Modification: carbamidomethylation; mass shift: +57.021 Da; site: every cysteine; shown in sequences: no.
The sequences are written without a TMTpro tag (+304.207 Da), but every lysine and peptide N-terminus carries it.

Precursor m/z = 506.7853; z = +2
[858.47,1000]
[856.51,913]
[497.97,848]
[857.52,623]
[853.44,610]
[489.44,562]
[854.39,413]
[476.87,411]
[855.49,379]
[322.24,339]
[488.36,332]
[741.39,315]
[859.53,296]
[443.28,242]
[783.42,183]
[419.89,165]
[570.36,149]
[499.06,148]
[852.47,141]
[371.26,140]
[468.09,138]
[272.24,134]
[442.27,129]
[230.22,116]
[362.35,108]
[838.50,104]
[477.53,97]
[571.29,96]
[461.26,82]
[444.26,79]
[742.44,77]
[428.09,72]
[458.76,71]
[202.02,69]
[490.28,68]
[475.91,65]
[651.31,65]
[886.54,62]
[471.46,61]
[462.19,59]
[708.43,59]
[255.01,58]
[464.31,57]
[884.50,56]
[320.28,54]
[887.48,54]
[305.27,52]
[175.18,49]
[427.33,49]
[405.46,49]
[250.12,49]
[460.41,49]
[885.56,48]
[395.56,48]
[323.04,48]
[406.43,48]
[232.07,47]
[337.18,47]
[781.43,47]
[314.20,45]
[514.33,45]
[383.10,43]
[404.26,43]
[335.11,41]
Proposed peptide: GHAGNPR (secure)
Mods: only the fixed ones
Measured neutral mass: 1011.556 Da
Assigned peaks: 175.18 y1, 272.24 y2, 443.28 y4, 514.33 y5, 651.31 y6, 362.35 b1, 570.36 b3, 741.39 b5, 371.26 b5(2+), 838.50 b6, 419.89 b6(2+), 471.46 a2, 497.97 parent-18(2+), 444.26 y4 M+1, 742.44 b5 M+1

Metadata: The origin of the sample is Homo sapiens. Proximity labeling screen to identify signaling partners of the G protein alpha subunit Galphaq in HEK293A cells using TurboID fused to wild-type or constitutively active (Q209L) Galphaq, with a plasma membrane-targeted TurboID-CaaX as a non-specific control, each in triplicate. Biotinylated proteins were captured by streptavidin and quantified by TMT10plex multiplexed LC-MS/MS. Proteins were digested with trypsin. Fragmentation was carried out by CID, with Orbitrap Fusion as the instrument. Fragment masses are of low resolution, good to about 0.5 m/z.